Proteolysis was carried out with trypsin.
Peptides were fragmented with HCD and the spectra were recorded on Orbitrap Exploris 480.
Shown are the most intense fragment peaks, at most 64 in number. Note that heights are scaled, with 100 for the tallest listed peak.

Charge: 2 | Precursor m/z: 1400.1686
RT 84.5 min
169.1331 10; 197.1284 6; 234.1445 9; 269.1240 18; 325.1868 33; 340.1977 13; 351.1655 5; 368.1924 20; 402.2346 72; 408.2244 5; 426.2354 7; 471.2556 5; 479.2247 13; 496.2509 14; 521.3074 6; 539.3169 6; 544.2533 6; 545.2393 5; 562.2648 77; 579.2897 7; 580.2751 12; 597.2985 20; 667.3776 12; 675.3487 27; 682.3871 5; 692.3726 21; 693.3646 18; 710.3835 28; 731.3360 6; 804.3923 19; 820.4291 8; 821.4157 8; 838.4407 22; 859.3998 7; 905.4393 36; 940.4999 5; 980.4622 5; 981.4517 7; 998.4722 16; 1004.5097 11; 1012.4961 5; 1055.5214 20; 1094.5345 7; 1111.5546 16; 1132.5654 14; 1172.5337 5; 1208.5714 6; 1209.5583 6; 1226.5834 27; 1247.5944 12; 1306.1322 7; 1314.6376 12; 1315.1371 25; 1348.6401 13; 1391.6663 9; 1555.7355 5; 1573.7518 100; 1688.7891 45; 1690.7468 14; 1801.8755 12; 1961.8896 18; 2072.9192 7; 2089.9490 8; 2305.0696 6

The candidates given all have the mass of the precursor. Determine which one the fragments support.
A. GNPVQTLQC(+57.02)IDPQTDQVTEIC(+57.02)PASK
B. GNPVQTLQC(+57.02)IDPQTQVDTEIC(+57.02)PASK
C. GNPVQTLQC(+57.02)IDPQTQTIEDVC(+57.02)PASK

Final answer: A, GNPVQTLQC(+57.02)IDPQTDQVTEIC(+57.02)PASK. Per candidate, the matched b and y ions number 26 for A, 24 for B and 21 for C.

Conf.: 0.99
Matched peaks: y_2 = 234.1445; y_4 = 402.2346; y_5 = 562.2648; y_6 = 675.3487; y_7 = 804.3923; y_8 = 905.4393; y_9 = 1004.5097; y_10 = 1132.5654; y_11 = 1247.5944; y_12 = 1348.6401; y_14 = 1573.7518; y_15 = 1688.7891; y_16 = 1801.8755; y_17 = 1961.8896; y_17^2 = 981.4517; y_18 = 2089.9490; y_23^2 = 1314.6376; b_3 = 269.1240; b_4 = 368.1924; b_5 = 496.2509; b_6 = 597.2985; b_7 = 710.3835; b_8 = 838.4407; b_9 = 998.4722; b_10 = 1111.5546; b_11 = 1226.5834; y_5-18 = 544.2533; y_5-17 = 545.2393; y_14-18 = 1555.7355; y_18-17 = 2072.9192; y_23-17^2 = 1306.1322; b_4-17 = 351.1655; b_5-17 = 479.2247; b_6-18 = 579.2897; b_6-17 = 580.2751; b_7-18 = 692.3726; b_8-18 = 820.4291; b_8-17 = 821.4157; b_9-18 = 980.4622; b_10-17 = 1094.5345; b_11-18 = 1208.5714; b_11-17 = 1209.5583; a_4 = 340.1977; a_7 = 682.3871; prec-17^2 = 1391.6663; internal PV-28 = 169.1331; internal PV = 197.1284; internal PVQ = 325.1868; internal PVQT = 426.2354; internal QTLQ = 471.2556; internal PVQTL = 539.3169; internal PVQTLQ = 667.3776; y_23^2 M+1 = 1315.1371